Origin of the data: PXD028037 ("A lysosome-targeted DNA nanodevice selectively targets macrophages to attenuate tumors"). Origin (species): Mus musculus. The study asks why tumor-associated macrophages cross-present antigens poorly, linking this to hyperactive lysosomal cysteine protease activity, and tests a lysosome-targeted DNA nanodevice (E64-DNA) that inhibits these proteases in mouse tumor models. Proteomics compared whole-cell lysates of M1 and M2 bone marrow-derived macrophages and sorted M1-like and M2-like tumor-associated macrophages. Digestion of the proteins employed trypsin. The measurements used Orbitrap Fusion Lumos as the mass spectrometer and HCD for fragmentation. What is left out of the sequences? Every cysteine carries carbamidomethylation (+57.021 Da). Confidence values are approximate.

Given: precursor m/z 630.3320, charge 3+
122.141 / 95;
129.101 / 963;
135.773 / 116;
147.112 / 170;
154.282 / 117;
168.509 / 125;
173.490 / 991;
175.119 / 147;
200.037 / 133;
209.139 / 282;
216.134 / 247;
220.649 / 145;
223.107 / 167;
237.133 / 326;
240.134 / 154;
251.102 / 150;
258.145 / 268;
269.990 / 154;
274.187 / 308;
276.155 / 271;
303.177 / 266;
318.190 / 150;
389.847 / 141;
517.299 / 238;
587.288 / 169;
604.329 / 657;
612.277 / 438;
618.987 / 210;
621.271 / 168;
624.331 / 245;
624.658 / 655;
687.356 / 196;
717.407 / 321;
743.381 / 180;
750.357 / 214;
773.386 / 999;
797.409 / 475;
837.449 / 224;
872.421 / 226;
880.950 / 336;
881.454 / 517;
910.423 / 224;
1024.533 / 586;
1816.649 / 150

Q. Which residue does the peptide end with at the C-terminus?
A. K (lysine).

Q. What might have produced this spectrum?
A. KSKPMKEDNNLSLQEK
Certainty: confident, 99%

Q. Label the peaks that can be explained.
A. [(773.39, "y13^2"), (129.10, "y1-18"), (604.33, "y5"), (624.66, "parent-17^3"), (881.45, "y15^2 iso1"), (880.95, "y15^2"), (717.41, "y6"), (276.16, "y2"), (258.15, "y2-18"), (216.13, "b2"), (624.33, "parent-18^3"), (517.30, "y4"), (872.42, "y15-17^2"), (743.38, "b13^2"), (147.11, "y1")]

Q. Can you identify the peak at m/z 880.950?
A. The peak at m/z 880.950 is y15^2: the last 15 residues (SKPMKEDNNLSLQEK), charge 2+.